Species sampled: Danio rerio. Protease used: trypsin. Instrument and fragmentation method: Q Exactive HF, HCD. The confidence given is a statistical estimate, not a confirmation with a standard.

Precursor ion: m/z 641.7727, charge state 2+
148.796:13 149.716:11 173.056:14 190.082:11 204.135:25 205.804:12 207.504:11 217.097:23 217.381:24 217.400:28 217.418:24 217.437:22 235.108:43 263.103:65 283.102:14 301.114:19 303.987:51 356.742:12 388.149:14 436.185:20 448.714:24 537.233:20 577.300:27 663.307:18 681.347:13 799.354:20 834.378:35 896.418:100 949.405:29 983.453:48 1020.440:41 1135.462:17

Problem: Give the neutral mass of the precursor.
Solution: Computed: 1281.531 Da. Method: (m/z − 1.00728) × 2.

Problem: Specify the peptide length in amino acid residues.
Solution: It has 12 residues.

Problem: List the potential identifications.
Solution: FDADGNGC(+57.02)IEGK
ID confidence: very high, 99%

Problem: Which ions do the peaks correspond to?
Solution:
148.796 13 none
149.716 11 none
173.056 14 none
190.082 11 none
204.135 25 y2
205.804 12 none
207.504 11 none
217.097 23 none
217.381 24 none
217.400 28 none
217.418 24 none
217.437 22 none
235.108 43 a2
263.103 65 b2
283.102 14 none
301.114 19 none
303.987 51 none
356.742 12 none
388.149 14 none
436.185 20 none
448.714 24 none
537.233 20 none
577.300 27 none
663.307 18 y6
681.347 13 none
799.354 20 none
834.378 35 y8
896.418 100 none
949.405 29 y9
983.453 48 none
1020.440 41 y10
1135.462 17 y11

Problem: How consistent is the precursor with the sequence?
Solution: Expected m/z 641.7721; deviation +1.0 ppm.